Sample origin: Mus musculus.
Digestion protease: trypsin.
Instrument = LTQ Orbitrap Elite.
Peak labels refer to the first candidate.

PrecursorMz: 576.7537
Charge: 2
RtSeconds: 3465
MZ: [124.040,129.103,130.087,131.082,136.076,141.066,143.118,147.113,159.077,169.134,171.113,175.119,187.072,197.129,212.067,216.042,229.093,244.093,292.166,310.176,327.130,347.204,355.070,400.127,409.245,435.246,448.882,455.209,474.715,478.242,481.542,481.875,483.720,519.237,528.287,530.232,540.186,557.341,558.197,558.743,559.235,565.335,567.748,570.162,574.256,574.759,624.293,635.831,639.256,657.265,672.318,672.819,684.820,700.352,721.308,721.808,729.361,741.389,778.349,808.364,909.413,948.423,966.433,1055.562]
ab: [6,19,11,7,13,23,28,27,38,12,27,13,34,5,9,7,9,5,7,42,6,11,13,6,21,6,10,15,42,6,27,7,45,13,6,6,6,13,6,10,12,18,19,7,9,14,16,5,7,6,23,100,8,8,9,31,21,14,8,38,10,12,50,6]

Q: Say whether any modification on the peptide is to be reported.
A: Yes, the peptide has phosphorylation on Y5.

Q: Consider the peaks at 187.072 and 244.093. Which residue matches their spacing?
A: A gap of 57.021 fits glycine (G), residue mass 57.021.

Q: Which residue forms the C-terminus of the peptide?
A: Lysine [K].

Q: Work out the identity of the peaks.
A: 129.103 [y1-18] | 130.087 [y1-17] | 136.076 [imm Y] | 147.113 [y1] | 159.077 [a2] | 187.072 [b2] | 216.042 [imm Y(ph)] | 244.093 [b3] | 292.166 [y2-18] | 310.176 [y2] | 327.130 [b4-18] | 400.127 [int. Y(+79.97)GV] | 409.245 [y3] | 455.209 [y7^2+] | 474.715 [y8-18^2+] | 483.720 [y8^2+] | 565.335 [y5] | 567.748 [precursor-18^2+] | 570.162 [b5-18] | 808.364 [y6] | 909.413 [y7] | 948.423 [y8-18] | 966.433 [y8]

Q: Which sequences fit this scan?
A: GEGTY(+79.97)GVVYK (0.99)

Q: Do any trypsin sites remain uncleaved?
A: None were missed.